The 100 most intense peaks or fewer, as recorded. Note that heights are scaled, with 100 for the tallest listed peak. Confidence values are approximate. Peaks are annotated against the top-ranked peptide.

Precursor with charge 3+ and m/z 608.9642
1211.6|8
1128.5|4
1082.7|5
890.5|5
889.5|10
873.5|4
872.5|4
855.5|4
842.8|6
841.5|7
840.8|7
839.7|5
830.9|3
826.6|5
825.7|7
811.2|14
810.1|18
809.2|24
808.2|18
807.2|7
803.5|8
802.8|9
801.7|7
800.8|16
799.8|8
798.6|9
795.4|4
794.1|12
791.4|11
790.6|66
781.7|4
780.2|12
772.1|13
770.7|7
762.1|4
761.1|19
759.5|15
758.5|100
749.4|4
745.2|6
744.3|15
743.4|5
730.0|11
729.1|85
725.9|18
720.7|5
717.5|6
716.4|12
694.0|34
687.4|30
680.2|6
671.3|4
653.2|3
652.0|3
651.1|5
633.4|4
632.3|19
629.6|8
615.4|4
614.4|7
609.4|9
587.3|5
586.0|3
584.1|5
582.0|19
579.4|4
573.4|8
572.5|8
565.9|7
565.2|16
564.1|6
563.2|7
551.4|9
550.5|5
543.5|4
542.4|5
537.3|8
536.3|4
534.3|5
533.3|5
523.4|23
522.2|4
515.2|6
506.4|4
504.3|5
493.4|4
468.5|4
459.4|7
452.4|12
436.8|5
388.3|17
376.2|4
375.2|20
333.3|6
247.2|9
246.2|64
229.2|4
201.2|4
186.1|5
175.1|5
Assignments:
| m/z | ion |
|---|---|
| 175.1 | y1 |
| 246.2 | y2 |
| 375.2 | y3 |
| 504.3 | y4 |
| 632.3 | y5 |
| 889.5 | y7 |
| 687.4 | y11^2 |
| 452.4 | b1 |
| 725.9 | b9^2 |
| 790.6 | b10^2 |
| 744.3 | y6-17 |
| 523.4 | b2 or y8^2 |
| 376.2 | y3 iso1 |
| 745.2 | y6-17 iso1 |
| 890.5 | y7 iso1 |
First choice: [iTRAQ8plex]-M[Oxidation]AQERQEQEEAR, firm, 99%
Formula: C65[13C]7H121N24[15N]O28S; Calculated monoisotopic mass: 1823.8739 Da; Mass error: -1.7 ppm; Share of listed intensity explained: 27%; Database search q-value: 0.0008; Protein: Src substrate cortactin (Cttn, Q66HL2); Observed mass: 1823.871 Da; Stretches of unproven order: A2-R5, Q6-E7

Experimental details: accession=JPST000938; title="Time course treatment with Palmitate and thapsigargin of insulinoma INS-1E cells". The specimen is from Rattus rattus. Protease used: trypsin. The measurements used LTQ Orbitrap Velos as the mass spectrometer and CID for fragmentation. Low-resolution MS/MS; allow 0.5 m/z on fragment masses.